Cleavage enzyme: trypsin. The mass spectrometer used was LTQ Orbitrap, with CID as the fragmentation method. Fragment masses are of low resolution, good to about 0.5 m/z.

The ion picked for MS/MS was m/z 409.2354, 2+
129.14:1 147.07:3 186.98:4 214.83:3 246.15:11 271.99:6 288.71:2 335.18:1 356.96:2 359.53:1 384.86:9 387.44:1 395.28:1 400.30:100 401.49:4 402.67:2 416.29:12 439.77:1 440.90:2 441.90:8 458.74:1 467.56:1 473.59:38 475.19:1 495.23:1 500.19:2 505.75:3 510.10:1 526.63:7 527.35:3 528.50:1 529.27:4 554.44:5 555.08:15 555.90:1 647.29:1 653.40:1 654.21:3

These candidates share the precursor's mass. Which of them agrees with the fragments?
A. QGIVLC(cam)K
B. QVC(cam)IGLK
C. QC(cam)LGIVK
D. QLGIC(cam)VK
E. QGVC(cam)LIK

Best fit: C

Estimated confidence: very high
Labelled peaks: 400.30: prec-H2O++, 555.08: b5-NH3, 416.29: y4, 246.15: y2, 271.99: b2-NH3, 554.44: b5-H2O, 529.27: y5, 654.21: b6-NH3, 147.07: y1, 555.90: b5-NH3 13C